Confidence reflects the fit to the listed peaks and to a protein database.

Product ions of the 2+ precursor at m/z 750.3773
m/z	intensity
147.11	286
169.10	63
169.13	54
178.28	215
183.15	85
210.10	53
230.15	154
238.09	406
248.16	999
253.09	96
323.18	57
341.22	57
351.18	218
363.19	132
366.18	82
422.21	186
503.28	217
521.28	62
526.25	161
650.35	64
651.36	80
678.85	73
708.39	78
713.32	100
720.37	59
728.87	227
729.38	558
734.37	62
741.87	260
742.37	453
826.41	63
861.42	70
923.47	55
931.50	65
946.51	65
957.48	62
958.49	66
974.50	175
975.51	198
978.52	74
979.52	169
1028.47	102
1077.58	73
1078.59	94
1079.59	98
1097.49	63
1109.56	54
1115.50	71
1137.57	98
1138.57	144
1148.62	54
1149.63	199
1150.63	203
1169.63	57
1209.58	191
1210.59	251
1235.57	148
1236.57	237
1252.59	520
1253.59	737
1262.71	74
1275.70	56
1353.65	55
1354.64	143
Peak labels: {"y1 +K": 147.11, "y2 +T": 248.16, "y3 +D": 363.19, "y4 +Y": 526.25, "y9": 1169.63, "b7": 861.42, "b8 +I": 974.50, "b9 +Y": 1137.57, "b10 +D": 1252.59, "b11 +T": 1353.65, "y2-H2O": 230.15, "b8-NH3": 957.48, "b10-NH3": 1235.57, "a8": 946.51, "precursor-NH3++": 741.87, "precursor-NH3++ M+1": 742.37, "b8 M+1": 975.51, "b10 M+1": 1253.59}
Peptide matches:
- [Carbamyl]-TGENFRLIYDTK	80%
Measured neutral mass: 1498.740 Da

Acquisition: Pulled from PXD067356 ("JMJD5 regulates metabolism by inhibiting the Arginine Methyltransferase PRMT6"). Species in the dataset: Homo sapiens and Mus musculus. The sample: genotype: JMJD5 wild type. Proteins were cut into peptides with trypsin. The measurements used Orbitrap Fusion Lumos as the mass spectrometer and HCD for fragmentation.